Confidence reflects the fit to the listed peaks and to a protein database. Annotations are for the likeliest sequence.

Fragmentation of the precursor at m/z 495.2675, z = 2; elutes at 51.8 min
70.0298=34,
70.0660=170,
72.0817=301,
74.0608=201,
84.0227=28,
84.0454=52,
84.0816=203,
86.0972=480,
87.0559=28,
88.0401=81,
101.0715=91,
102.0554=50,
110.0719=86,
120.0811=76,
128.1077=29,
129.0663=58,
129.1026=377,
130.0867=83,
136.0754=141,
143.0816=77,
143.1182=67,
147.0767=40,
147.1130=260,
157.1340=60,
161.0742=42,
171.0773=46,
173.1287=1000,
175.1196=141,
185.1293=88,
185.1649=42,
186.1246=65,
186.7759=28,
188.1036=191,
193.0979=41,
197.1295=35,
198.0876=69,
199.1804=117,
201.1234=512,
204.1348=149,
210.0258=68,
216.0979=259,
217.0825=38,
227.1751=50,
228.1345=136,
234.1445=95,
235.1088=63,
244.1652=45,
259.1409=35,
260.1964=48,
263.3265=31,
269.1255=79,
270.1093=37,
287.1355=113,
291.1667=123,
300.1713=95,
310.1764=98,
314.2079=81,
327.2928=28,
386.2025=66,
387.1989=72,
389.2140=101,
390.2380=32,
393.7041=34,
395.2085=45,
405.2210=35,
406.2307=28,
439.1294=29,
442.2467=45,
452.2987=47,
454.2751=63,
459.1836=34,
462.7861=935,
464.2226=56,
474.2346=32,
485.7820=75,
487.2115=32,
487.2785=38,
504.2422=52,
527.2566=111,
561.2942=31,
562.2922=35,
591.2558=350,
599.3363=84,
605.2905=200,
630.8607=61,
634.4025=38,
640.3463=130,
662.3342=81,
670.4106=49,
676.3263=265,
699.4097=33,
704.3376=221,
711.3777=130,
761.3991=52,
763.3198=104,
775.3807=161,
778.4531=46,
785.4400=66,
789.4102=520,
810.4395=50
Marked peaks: y1 147.1130, y4 389.2140, y5 504.2422, y6 605.2905, y7 676.3263, y8 789.4102, y8++ 395.2085, b2 201.1234, b3 314.2079, y1-H2O 129.1026, y1-NH3 130.0867, y5-NH3 487.2115, y8-H2O++ 386.2025, a1 74.0608, a2 173.1287, V immonium 72.0817, K-NH3 immonium 84.0816, L/I immonium 86.0972, N immonium 87.0559, D immonium 88.0401
Potential peptides:
- TVLATDGNAK 0.99
Modifications: none; Calculated monoisotopic mass: 988.5189 Da; Precursor error: +1.5 ppm; Matched intensity: 41%; Bonds covered: 6 of 9; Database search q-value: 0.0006; Source protein: Protein phosphatase 2C homolog 2 (PTC2, P39966); Position in protein: 144-153; Species: Saccharomyces cerevisiae
Another precursor seems to contribute: NTAIGM[+15.9949]PDR, charge 2, m/z 495.74; its peaks: y1 175.1196, b2 216.0979, b3 287.1355, y3 387.1989, y5 591.2558, y6 704.3376, y7 775.3807

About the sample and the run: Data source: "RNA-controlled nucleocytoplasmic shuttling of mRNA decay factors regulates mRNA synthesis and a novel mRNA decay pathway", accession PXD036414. Derived from Saccharomyces cerevisiae. Sample conditions: treatment: anti-FLAG pull-down (bait Xrn1-FLAG); extract: SDS-PAGE in-gel tryptic digest. The protease here was trypsin. Instrument and fragmentation method: Q Exactive, HCD.